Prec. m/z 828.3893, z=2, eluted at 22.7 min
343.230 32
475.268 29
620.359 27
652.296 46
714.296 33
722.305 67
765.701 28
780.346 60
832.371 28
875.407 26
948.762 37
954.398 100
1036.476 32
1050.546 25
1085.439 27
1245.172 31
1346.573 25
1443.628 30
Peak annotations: 652.30 (y6) | 780.35 (y7 +Q) | 954.40 (y8 +C[Propionamide]) | 1085.44 (y9 +M) | 1346.57 (y11 +NF) | 1443.63 (y12 +P) | 722.31 (y12^2)
Matches:
#1 VIPNFMC[Propionamide]QGGDFTR (about even)
Measured neutral mass: 1654.764 Da

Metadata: The sample is from Pythium sp. PV So7. Cell-free culture filtrate from Sabouraud dextrose broth cultures (7 days), concentrated, separated by SDS-PAGE, gel lanes cut and in-gel trypsin digested; nano-LC C18 (45 min gradient), micrOTOF-Q II data-dependent MS/MS; Mascot search against the Pi-S genome. Experimental condition: strain: Pi-S; material: cell-free culture filtrate; medium: Sabouraud dextrose broth; time: 7 days; treatment: 37 °C (body temperature). Digestion was done with trypsin. The instrument used was Bruker Daltonics micrOTOF series.